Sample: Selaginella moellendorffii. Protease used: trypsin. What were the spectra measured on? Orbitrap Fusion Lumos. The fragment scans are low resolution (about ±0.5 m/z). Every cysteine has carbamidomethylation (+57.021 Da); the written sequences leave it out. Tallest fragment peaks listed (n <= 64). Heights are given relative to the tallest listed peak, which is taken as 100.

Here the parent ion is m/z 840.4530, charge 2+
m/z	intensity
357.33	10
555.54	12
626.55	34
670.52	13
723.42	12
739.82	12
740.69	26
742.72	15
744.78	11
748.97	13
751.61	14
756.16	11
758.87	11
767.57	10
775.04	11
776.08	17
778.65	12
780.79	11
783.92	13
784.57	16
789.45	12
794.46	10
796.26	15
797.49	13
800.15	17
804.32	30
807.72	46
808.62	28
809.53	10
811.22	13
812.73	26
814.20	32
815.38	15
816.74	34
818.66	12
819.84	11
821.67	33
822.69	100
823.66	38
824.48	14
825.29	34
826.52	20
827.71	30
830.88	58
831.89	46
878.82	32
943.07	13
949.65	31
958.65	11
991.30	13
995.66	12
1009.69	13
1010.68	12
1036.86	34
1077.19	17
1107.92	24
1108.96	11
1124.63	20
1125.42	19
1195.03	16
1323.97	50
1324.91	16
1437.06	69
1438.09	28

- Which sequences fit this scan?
  LSLDGSASAAHDVVLPK (0.99)

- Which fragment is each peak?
  b6-H2O at 555.54, b7-H2O or y13^2 at 626.55, y15^2 at 740.69, y7 at 807.72, y7 M+1 at 808.62, y8 at 878.82, y9 at 949.65, y10 at 1036.86, y11 at 1107.92, y11 M+1 at 1108.96, y12 at 1195.03, b14 at 1323.97, b14 M+1 at 1324.91, b15 at 1437.06, b15 M+1 at 1438.09